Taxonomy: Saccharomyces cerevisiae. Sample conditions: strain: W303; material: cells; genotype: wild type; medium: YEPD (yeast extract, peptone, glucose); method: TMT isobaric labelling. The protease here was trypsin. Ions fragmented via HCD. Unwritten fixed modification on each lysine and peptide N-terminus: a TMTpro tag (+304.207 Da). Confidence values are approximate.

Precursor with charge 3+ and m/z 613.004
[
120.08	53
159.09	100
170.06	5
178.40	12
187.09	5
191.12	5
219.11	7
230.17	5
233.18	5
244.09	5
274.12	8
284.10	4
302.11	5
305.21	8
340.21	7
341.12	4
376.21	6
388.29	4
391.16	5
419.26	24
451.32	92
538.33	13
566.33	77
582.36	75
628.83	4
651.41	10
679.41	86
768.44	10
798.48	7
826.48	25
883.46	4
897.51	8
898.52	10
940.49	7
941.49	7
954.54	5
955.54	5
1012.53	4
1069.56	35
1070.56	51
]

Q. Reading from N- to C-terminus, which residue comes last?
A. K, that is, lysine.

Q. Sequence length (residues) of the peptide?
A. It has 10 residues.

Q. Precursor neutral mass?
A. It comes to 1835.990 Da, via (m/z − 1.00728) × 3.

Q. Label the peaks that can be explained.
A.
* 451.32 = y1 +K
* 582.36 = y2 +M
* 768.44 = y3 +W
* 883.46 = y4 +D
* 940.49 = y5 +G
* 419.26 = b1 +N
* 566.33 = b2 +F
* 679.41 = b3 +L
* 826.48 = b4 +F
* 897.51 = b5 +A
* 954.54 = b6 +G
* 1069.56 = b7 +D
* 376.21 = y3-NH3++
* 538.33 = a2
* 651.41 = a3
* 798.48 = a4
* 191.12 = internal FA-CO
* 219.11 = internal FA
* 244.09 = internal AGD
* 274.12 = internal DW-CO
* 302.11 = internal DW
* 391.16 = internal FAGD
* 120.08 = imm. F
* 159.09 = imm. W
* 305.21 = whole tag
* 898.52 = b5 M+1
* 941.49 = y5 M+1
* 955.54 = b6 M+1

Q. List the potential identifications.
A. NFLFAGDWMK
Assignment confidence: confident, 99%

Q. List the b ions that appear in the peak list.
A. b1, b2, b3, b4, b5, b6 and b7.

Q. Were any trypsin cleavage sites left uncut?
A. No missed sites.